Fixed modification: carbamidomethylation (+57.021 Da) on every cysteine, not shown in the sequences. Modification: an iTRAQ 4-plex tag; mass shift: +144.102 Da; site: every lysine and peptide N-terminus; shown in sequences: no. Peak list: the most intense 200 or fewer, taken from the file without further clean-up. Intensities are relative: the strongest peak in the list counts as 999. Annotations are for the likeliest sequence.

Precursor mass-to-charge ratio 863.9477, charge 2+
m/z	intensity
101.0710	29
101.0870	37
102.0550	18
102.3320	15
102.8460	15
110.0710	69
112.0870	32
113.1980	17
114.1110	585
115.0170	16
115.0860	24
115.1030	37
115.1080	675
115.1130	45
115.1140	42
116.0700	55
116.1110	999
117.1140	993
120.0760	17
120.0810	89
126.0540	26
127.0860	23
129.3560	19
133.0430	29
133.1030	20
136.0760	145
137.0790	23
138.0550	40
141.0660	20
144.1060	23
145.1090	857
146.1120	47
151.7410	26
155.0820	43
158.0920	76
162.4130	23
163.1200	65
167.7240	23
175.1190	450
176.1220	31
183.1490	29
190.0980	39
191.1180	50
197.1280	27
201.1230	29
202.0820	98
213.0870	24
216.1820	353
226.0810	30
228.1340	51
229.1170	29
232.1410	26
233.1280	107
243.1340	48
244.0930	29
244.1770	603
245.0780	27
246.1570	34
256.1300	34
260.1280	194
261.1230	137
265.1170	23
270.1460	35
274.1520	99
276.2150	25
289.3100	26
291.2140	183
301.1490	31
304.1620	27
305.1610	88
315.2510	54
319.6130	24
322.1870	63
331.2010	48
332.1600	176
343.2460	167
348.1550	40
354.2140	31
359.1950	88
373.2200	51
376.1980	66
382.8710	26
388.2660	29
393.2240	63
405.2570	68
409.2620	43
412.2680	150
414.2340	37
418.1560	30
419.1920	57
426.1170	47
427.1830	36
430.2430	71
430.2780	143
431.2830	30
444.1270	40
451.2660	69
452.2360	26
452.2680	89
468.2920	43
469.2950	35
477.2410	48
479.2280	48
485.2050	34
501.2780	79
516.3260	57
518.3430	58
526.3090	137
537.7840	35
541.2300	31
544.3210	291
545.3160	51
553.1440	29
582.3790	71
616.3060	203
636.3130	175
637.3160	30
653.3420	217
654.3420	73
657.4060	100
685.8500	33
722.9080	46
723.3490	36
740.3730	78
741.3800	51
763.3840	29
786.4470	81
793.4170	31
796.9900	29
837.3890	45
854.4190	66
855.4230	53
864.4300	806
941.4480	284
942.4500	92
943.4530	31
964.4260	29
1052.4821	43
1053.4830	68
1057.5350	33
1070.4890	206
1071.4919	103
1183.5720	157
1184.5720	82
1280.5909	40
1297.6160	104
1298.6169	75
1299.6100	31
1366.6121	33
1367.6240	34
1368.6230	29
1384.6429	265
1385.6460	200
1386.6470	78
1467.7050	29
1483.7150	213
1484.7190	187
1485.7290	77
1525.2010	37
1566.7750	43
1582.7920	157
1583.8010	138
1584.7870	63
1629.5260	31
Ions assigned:
175.1190,y1
322.1870,y2
393.2240,y3
653.3420,y5
740.3730,y6
854.4190,y7
941.4480,y8
1070.4890,y9
1183.5720,y10
1297.6160,y11
1384.6429,y12
1483.7150,y13
244.1770,b1
343.2460,b2
430.2780,b3
544.3210,b4
657.4060,b5
786.4470,b6
158.0920,y1-NH3
305.1610,y2-NH3
376.1980,y3-NH3
636.3130,y5-NH3
723.3490,y6-NH3
837.3890,y7-NH3
1052.4821,y9-H2O
1280.5909,y11-NH3
1367.6240,y12-NH3
412.2680,b3-H2O
526.3090,b4-H2O
1057.5350,b9-NH3
216.1820,a1
315.2510,a2
516.3260,a4
202.0820,int. SN
228.1340,int. NL
233.1280,int. PY-CO
243.1340,int. LE
261.1230,int. PY
301.1490,int. VSN
332.1600,int. PYA
348.1550,int. SPY
414.2340,int. VSNL
418.1560,int. ESNS
419.1920,int. SPYA
479.2280,int. PYAF
102.0550,E immonium
112.0870,R-NH3 immonium
120.0810,F immonium
136.0760,Y immonium
145.1090,intact tag
114.1110,reporter
115.1030,reporter
115.1080,reporter
115.1130,reporter
115.1140,reporter
116.1110,reporter
117.1140,reporter
137.0790,Y immonium+i
146.1120,intact tag+i
176.1220,y1+i
431.2830,b3+i
637.3160,y5-NH3+i
654.3420,y5+i
741.3800,y6+i
855.4230,y7+i
942.4500,y8+i
943.4530,y8+2i
1071.4919,y9+i
1184.5720,y10+i
1298.6169,y11+i
1299.6100,y11+2i
1368.6230,y12-NH3+i
1385.6460,y12+i
1386.6470,y12+2i
1484.7190,y13+i
1485.7290,y13+2i
Suggested sequence: VVSNLESNSPYAFR
Match confidence: 0.99
Elemental formula: C74[13C]3H119N20[15N]O24
Explained intensity: 71%
Protein match: E3 ubiquitin-protein ligase Trim36 (Trim36, Q80WG7)
Taxon: Mus musculus
Precursor neutral mass: 1725.881 Da

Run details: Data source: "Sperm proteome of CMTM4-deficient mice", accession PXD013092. The origin of the sample is Mus musculus. Protease for the digest: trypsin. The experiment used Q Exactive as its mass spectrometer.